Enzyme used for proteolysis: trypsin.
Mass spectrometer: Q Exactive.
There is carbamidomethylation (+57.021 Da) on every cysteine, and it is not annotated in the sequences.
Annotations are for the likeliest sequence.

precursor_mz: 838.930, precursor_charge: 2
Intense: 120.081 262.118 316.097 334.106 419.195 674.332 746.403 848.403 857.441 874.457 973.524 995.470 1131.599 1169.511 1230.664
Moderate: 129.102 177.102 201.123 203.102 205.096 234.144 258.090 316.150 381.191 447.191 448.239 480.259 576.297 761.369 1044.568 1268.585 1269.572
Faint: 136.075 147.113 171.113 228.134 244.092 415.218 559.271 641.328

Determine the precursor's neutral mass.
Applying (m/z − 1.00728) × 2 yields 1675.845 Da.

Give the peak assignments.
1131.599 (y11) | 334.106 (b3) | 419.195 (a4) | 1230.664 (y12) | 746.403 (y7) | 857.441 (y8-NH3) | 316.097 (b3-H2O) | 973.524 (y9) | 874.457 (y8) | 448.239 (y4) | 1044.568 (y10) | 447.191 (b4) | 316.150 (internal SDI) | 576.297 (y5) | 234.144 (y2) | 129.102 (y1-H2O) | 171.113 (internal AV) | 559.271 (y5-NH3) | 415.218 (internal SDIV) | 228.134 (internal VQ) | 244.092 (internal QD) | 147.113 (y1)

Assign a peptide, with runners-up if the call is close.
1. MSDIVSAVQGIQDVSK 0.99

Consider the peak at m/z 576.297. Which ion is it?
m/z 576.297 is assigned as y5, that is, the last 5 residues (QDVSK), charge 1+.

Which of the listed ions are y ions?
y1, y2, y4, y5, y7, y8, y9, y10, y11 and y12.